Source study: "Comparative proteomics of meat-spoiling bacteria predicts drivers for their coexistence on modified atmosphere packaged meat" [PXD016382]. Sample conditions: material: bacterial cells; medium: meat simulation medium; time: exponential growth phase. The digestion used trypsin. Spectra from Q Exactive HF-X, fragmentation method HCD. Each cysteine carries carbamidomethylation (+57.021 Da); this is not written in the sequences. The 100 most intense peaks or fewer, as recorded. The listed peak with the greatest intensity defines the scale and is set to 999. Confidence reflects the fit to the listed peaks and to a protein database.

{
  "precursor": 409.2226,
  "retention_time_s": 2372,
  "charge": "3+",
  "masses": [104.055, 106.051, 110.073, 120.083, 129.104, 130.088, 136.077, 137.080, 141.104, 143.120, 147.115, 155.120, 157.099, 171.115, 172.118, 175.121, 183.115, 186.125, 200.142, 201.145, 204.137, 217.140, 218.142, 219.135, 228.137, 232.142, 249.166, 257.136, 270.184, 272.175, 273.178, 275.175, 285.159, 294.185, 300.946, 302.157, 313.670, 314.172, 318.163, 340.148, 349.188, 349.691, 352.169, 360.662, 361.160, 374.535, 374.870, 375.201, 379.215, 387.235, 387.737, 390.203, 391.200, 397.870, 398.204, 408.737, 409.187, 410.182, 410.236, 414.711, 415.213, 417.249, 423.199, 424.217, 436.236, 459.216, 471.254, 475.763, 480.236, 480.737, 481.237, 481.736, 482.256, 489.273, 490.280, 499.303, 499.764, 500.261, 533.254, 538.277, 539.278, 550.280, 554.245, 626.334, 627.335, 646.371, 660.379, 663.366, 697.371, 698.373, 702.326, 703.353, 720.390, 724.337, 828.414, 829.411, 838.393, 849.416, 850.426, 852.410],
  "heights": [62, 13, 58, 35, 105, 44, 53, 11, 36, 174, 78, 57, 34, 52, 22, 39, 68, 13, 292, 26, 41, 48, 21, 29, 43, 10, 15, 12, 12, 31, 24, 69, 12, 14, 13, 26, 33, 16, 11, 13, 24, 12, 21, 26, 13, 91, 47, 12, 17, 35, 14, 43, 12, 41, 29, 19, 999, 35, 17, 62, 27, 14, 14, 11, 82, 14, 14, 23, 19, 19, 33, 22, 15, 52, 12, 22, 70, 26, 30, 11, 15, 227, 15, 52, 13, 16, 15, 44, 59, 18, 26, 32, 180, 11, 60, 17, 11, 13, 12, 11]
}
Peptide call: NIGIMAHVDAGK (secure, 99%)
PTMs: none | Theoretical neutral mass: 1224.6285 Da | Precursor mass error: +14.2 ppm | Share of listed intensity explained: 32% | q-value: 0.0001 | Order not fixed by the main ion series: N1-I2
What each peak is: M immonium 104.055, H immonium 110.073, y1-H2O 129.104, y1-NH3 130.088, y1 147.115, y2-H2O 186.125, a2 200.142, a2 M+1 201.145, y2 204.137, b2 228.137, y3 275.175, b3 285.159, GIM internal 302.157, y6++ 313.670, y6++ M+1 314.172, MAH internal 340.148, y7++ 349.188, y7++ M+1 349.691, HVD internal 352.169, y4 390.203, y8++ 414.711, y8++ M+1 415.213, y9++ 471.254, y5 489.273, y5 M+1 490.280, y10++ 499.764, y6 626.334, y6 M+1 627.335, y7 697.371, y7 M+1 698.373, y8 828.414, y8 M+1 829.411